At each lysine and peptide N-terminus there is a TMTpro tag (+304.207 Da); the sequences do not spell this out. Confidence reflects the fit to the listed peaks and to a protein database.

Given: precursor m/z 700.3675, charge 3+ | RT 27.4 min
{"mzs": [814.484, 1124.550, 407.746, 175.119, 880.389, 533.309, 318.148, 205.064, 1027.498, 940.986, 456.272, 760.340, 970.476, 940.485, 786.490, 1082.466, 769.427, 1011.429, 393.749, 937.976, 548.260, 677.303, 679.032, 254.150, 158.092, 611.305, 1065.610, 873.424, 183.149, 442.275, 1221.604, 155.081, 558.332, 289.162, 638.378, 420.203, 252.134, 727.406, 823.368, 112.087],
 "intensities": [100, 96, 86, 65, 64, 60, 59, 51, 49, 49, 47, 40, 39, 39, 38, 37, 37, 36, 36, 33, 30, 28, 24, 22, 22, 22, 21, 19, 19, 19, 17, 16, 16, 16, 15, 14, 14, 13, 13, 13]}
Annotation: y1 (175.119), y3 (289.162), y4 (420.203), y5 (548.260), y6 (677.303), b6 (814.484), b6(2+) (407.746), b7(2+) (456.272), b9 (1065.610), b9(2+) (533.309), b11(2+) (638.378), y1-NH3 (158.092), y7-CH4SO (760.340), y8-CH4SO (873.424), y9-CH4SO (970.476), y10-CH4SO (1027.498), y11-CH4SO (1124.550), y12-CH4SO (1221.604), a6 (786.490), p-CH4SO(3+) (679.032), internal-GPP (252.134), immonium R-NH3 (112.087)
What it could be:
1) R[+28.0313]GGPGGPPGPLM[+15.9949]EQMGGR (0.65)

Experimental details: Source organism: Homo sapiens. Enzymatic digestion was performed using trypsin. MS instrument: Orbitrap Exploris 480 | fragmentation: HCD.